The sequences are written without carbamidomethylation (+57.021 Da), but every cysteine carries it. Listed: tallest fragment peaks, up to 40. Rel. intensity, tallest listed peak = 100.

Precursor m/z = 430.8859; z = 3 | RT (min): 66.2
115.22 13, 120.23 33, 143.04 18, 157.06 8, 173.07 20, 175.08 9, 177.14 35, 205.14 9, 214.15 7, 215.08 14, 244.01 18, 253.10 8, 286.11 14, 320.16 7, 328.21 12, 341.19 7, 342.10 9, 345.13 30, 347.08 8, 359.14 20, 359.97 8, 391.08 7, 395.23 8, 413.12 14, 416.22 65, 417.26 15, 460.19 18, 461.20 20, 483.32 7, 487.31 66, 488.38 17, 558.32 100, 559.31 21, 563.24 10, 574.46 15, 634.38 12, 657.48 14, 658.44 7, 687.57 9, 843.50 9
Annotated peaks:
| m/z | ion |
|---|---|
| 345.13 | y3 |
| 173.07 | y3^2 |
| 416.22 | y4 |
| 487.31 | y5 |
| 558.32 | y6 |
| 657.48 | y7 |
| 843.50 | y9 |
| 205.14 | b2 |
| 320.16 | b3 |
| 563.24 | b5 |
| 634.38 | b6 |
| 214.15 | y2-18 |
| 215.08 | y2-17 |
| 328.21 | y3-17 |
| 177.14 | a2 |
| 120.23 | Imm-F |
| 417.26 | y4 13C |
| 488.38 | y5 13C |
| 559.31 | y6 13C |
| 658.44 | y7 13C |
Sequence: GFDQDAVAAALRG
Match confidence: 0.99
Chemical formula: C55H87N17O19 | Intensity explained: 68% | Cleavages seen: 9 of 12 | Precursor neutral mass: 1289.636 Da | Order not fixed by the main ion series: G1-F2, L11-G13

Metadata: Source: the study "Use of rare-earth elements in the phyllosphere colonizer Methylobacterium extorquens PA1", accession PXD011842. The material is from Methylorubrum extorquens PA1. Conditions of this sample: strain: PA1; material: bacterial cells. Digested with trypsin. Spectra were acquired by HCD fragmentation; the instrument was Orbitrap Fusion. Fragment m/z values are accurate only to about 0.5.